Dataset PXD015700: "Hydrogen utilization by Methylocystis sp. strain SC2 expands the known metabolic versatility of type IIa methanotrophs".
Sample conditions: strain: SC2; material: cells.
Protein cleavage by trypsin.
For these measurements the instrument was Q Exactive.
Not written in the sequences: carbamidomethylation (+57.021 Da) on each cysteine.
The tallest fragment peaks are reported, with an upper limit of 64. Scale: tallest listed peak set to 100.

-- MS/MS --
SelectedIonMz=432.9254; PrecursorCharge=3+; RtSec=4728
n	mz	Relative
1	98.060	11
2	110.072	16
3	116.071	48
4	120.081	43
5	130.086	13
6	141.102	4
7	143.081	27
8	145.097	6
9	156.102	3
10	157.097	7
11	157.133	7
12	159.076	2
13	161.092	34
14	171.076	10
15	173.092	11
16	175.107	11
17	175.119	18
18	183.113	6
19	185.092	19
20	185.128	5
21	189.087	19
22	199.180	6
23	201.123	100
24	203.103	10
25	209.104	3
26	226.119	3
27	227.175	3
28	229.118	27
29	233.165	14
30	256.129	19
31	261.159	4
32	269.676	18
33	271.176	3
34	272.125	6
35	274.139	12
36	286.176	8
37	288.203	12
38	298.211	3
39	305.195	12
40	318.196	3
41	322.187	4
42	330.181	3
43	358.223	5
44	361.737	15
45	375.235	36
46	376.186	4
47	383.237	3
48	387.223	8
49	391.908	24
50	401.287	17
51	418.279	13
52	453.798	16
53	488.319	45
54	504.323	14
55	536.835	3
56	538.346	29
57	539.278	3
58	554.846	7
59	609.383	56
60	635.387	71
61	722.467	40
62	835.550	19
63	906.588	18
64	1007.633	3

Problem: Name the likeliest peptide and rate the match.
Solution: STTTALIAHILR
Match confidence: near certain

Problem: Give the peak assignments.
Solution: 110.072: Imm-H; 161.092: a2; 171.076: b2-H2O; 175.119: y1; 189.087: b2; 256.129: internal TTA-H2O; 269.676: y4^2; 271.176: y2-NH3; 272.125: b3-H2O; 274.139: internal TTA; 286.176: internal TAL; 288.203: y2; 298.211: internal ALI; 305.195: y5^2; 322.187: internal IAH; 361.737: y6^2; 387.223: internal TTAL; 401.287: y3; 418.279: y7^2; 453.798: y8^2; 504.323: y9^2; 538.346: y4; 554.846: y10^2; 609.383: y5; 722.467: y6; 835.550: y7; 906.588: y8; 1007.633: y9

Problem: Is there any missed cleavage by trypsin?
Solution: There are none.